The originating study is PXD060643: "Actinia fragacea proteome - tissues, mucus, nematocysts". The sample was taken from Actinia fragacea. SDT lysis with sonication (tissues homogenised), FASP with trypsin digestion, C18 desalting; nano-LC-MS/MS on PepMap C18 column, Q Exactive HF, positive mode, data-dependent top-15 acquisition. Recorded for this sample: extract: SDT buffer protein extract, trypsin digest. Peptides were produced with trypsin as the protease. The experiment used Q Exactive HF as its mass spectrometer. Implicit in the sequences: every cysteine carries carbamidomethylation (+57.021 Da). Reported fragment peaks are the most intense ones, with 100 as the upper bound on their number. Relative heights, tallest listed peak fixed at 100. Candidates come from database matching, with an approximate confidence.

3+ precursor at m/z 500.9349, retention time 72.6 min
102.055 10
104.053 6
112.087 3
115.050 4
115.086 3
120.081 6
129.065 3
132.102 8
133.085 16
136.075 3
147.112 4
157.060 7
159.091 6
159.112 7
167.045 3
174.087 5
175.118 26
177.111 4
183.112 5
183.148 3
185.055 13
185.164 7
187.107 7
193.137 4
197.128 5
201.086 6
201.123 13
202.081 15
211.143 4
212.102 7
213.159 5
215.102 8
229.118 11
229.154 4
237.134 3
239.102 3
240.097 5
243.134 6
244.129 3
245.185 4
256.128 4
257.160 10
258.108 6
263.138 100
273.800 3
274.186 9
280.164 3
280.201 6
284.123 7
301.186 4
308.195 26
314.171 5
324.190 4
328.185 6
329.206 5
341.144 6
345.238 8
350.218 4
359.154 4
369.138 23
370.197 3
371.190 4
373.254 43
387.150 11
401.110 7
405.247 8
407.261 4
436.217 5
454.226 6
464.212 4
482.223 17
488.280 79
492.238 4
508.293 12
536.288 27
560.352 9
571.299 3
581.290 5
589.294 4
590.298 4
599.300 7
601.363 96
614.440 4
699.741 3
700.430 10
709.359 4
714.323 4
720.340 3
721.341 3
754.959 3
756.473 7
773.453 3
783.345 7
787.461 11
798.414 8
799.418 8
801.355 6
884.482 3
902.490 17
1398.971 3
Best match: EGAELVDSVLDVVR
Reliability: 0.99
Mods: none
Molecular formula: C64H109N17O24
Calculated monoisotopic mass: 1499.7831 Da
Error: -0.2 ppm
Matched intensity: 51%
Neutral mass: 1499.783 Da
Cleavage: one end was not made by the enzyme
Order taken from the database: E1-A3, L5-V6
Fragment ions: 102.055 (a(1)+) | 112.087 (imm. R-NH3) | 129.065 (GA internal) | 159.112 (SV-CO internal) | 175.118 (y(1)+) | 185.164 (LV-CO internal) | 187.107 (SV internal) | 201.086 (AE internal) | 201.123 (LD-CO internal) | 213.159 (LV internal) | 215.102 (VD internal) | 229.118 (LD internal) | 240.097 (b(3)-H2O+) | 243.134 (EL internal) | 257.160 (y(2)-NH3+) | 258.108 (b(3)+) | 274.186 (y(2)+) | 301.186 (y(5)++) | 314.171 (AEL internal) | 328.185 (LVD internal) | 359.154 (a(4)+) | 369.138 (b(4)-H2O+) | 371.190 (GAEL internal) | 373.254 (y(3)+) | 387.150 (b(4)+) | 482.223 (b(5)-H2O+) | 488.280 (y(4)+) | 581.290 (b(6)-H2O+) | 599.300 (b(6)+) | 601.363 (y(5)+) | 700.430 (y(6)+) | 714.323 (b(7)+) | 783.345 (b(8)-H2O+) | 787.461 (y(7)+) | 801.355 (b(8)+) | 884.482 (y(8)-H2O+) | 902.490 (y(8)+)